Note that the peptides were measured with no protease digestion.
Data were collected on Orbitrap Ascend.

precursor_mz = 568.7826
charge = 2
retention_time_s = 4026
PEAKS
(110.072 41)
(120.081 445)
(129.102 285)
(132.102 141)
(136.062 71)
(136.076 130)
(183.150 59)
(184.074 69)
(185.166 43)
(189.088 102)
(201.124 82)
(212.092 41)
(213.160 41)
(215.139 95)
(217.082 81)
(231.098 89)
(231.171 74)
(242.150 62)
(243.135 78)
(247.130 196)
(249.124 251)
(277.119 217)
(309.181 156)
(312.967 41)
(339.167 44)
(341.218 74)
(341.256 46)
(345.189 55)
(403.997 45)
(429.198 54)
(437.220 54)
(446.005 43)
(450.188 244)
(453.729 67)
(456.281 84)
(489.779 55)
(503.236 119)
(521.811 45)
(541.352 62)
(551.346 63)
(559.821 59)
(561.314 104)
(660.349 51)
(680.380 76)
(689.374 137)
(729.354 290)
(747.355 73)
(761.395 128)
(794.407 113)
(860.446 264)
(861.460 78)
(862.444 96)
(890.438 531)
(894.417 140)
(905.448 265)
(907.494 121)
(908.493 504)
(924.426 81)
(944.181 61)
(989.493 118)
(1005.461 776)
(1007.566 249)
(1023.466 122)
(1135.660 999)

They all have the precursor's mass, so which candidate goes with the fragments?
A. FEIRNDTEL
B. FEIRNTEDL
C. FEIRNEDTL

Candidate B. Matches among the b and y ions: 8 for A, 11 for B and 8 for C.

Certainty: 99%
Matched peaks:
120.081  imm(F)
132.102  y1
247.130  y2
249.124  a2
277.119  b2
503.236  b8++
660.349  b5
729.354  y6-H2O
747.355  y6
761.395  b6
860.446  y7
862.444  a7
890.438  b7
989.493  y8
1005.461  b8